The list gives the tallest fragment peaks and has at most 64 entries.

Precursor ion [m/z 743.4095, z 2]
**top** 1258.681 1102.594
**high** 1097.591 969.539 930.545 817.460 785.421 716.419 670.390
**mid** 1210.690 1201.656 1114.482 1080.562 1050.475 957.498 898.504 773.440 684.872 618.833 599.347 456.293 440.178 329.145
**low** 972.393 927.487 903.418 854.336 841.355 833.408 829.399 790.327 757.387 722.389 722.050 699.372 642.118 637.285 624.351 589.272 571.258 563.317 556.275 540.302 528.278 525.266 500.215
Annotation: y4 = 456.293, y6 = 716.419, y7 = 817.460, y8 = 930.545, y9 = 1102.594, y10 = 1201.656, y11 = 1258.681, b5 = 556.275, y12-H2O(2+) = 684.872, a5 = 528.278, internal-GVD(cam) = 329.145
Suggested sequence: VQGVD(cam)ITPYPIAR (prob. 0.90)
Chemical formula: C67H108N18O20
Calculated monoisotopic mass: 1484.7987 Da
Error: +3.8 ppm
Explained intensity: 60%
Backbone bonds with an ion: 7 of 12
Stretches of unproven order: V1-Q2, P8-Y9, P10-R13

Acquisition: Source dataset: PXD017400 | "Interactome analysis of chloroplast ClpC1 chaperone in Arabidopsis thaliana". The sample is from Arabidopsis thaliana. Recorded for this sample: material: rosette leaf, StrepTactin affinity eluate. Protein cleavage by trypsin. Acquisition was done on Q Exactive.